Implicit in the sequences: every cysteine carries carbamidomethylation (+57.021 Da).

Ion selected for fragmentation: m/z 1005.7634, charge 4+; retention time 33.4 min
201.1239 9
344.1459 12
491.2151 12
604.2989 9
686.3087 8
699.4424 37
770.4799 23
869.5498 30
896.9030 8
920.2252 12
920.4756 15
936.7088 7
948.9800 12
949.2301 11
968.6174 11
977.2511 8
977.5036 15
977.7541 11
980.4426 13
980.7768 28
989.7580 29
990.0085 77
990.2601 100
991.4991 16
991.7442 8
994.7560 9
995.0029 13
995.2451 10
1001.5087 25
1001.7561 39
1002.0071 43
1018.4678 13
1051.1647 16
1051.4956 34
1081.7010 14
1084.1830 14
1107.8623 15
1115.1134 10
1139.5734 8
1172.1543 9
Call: DIDFLKEEEHDCFLEEIM[+15.9949]TKREDLVVAPAGITLK (fairly high)
Formula: C177H283N43O59S2; Monoisotopic mass: 4018.9908 Da; Mass error: +8.4 ppm; Intensity explained: 78%; Protein match: Inosine-5'-monophosphate dehydrogenase 2 (IMPDH2, P12268); Protein positions: 162-195; Organism: Homo sapiens; Observed mass: 4019.024 Da; Residues the ladder does not order: D1-D3, K6-D11, C12-L14, E15-D23, P28-K34
Ion assignments: a2+ 201.1239, b3+ 344.1459, b4+ 491.2151, b5+ 604.2989, b11++ 686.3087, y7+ 699.4424, y8+ 770.4799, y9+ 869.5498, y10+ 968.6174, b23+++ 980.4426, b23+++ M+1 980.7768, prec-CH4SO++++ 989.7580, prec-CH4SO++++ M+1 990.0085, prec-CH4SO++++ M+2 990.2601, prec-NH3++++ 1001.5087, prec-NH3++++ M+1 1001.7561, prec-NH3++++ M+2 1002.0071, b25+++ 1051.1647, b25+++ M+1 1051.4956, y11+ 1081.7010, b26+++ 1084.1830, b27+++ 1107.8623, y20++ 1115.1134, y29+++ 1139.5734

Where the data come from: Taxon: Homo sapiens. The sample: clinical group: histologically normal; time: fetal; material: ovary; extract: basic reversed-phase peptide fractionation; method: basic reversed-phase fractionation, LTQ Orbitrap Velos; fraction: 21. Protease used: trypsin. Fragmentation was done with HCD.